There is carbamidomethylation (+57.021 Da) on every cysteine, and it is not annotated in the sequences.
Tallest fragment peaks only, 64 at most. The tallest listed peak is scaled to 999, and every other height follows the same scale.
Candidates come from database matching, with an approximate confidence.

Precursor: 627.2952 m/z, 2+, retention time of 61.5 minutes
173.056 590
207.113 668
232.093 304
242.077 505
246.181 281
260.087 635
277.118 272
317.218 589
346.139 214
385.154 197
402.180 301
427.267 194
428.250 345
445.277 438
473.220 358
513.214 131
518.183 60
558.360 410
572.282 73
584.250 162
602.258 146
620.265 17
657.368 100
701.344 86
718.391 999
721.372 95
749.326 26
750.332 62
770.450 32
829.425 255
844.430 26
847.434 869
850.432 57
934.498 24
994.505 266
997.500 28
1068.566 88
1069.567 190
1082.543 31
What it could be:
1. DGSFECIQAVK, high, 99%
Precursor error: +0.0 ppm; Cleavages seen: 8 of 10; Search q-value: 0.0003; Protein: Serotransferrin (LOC106599563, A0A1S3R1U4); Organism: Salmo salar; Measured neutral mass: 1252.576 Da
Labelled peaks: {"173.056": "b2", "232.093": "a3", "242.077": "b3-H2O", "246.181": "y2", "260.087": "b3", "277.118": "int FE", "317.218": "y3", "402.180": "int CIQ", "427.267": "y4-H2O", "428.250": "y4-NH3", "445.277": "y4", "473.220": "int CIQA", "518.183": "b5-H2O", "558.360": "y5", "718.391": "y6", "829.425": "y7-H2O", "847.434": "y7", "994.505": "y8"}

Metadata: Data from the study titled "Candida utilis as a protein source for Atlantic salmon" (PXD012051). Biological source: Salmo salar. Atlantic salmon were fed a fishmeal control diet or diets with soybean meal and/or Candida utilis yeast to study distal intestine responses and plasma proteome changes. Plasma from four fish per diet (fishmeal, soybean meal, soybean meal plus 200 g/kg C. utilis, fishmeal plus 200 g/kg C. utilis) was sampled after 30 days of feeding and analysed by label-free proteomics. The sample: material: blood plasma. The sample was digested using trypsin. Spectra were acquired on Q Exactive.